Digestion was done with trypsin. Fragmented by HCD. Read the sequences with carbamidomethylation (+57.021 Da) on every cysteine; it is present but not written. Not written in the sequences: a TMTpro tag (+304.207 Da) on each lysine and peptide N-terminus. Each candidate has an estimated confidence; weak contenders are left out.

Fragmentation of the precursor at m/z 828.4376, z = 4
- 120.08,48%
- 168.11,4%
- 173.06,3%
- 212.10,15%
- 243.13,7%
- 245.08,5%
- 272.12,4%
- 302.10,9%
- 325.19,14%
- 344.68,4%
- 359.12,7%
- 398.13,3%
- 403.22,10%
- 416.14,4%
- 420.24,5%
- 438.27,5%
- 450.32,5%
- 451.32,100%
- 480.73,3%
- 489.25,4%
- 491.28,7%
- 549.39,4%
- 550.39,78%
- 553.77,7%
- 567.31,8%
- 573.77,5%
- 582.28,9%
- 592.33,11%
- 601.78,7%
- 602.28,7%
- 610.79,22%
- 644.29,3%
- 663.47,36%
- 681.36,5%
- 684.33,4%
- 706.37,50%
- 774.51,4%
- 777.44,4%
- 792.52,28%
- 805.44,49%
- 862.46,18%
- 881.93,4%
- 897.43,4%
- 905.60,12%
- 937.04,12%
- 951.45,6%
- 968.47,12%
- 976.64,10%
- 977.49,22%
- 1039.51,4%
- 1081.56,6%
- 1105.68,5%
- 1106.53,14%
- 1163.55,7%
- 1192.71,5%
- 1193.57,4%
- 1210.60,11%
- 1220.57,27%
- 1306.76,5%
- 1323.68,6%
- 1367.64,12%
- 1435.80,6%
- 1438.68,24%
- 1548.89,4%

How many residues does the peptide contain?
Its length is 26 residues.

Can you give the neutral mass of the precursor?
M = (m/z − 1.00728) × 4 = 3309.721 Da.

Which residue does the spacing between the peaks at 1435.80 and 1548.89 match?
The observed gap, 113.09, agrees with the residue mass of leucine or isoleucine (L/I), 113.08.

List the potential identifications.
DATNVGDEGGFAPNILENSEALELVK - 0.99

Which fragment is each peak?
m/z 120.08: imm(F)
m/z 173.06: internal GD
m/z 212.10: internal PN
m/z 243.13: internal LE
m/z 245.08: internal DE
m/z 272.12: internal VGD
m/z 302.10: internal GDE
m/z 325.19: internal PNI
m/z 359.12: internal GDEG
m/z 420.24: b(1)+
m/z 438.27: internal PNIL
m/z 451.32: y(1)+
m/z 491.28: b(2)+
m/z 550.39: y(2)+
m/z 567.31: internal PNILE
m/z 592.33: b(3)+
m/z 663.47: y(3)+
m/z 681.36: internal PNILEN
m/z 706.37: b(4)+
m/z 774.51: y(4)-H2O+
m/z 777.44: a(5)+
m/z 792.52: y(4)+
m/z 805.44: b(5)+
m/z 862.46: b(6)+
m/z 905.60: y(5)+
m/z 937.04: y(14)++
m/z 976.64: y(6)+
m/z 977.49: b(7)+
m/z 1105.68: y(7)+
m/z 1106.53: b(8)+
m/z 1163.55: b(9)+
m/z 1192.71: y(8)+
m/z 1220.57: b(10)+
m/z 1306.76: y(9)+
m/z 1367.64: b(11)+
m/z 1435.80: y(10)+
m/z 1438.68: b(12)+
m/z 1548.89: y(11)+

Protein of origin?
Gamma-enolase (Eno2, P17183), residues 203 to 228.

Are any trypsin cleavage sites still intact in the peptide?
Missed cleavages: none.

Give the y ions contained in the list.
y1, y2, y3, y4, y5, y6, y7, y8, y9, y10, y11 and y14.

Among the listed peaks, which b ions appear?
b1, b2, b3, b4, b5, b6, b7, b8, b9, b10, b11 and b12.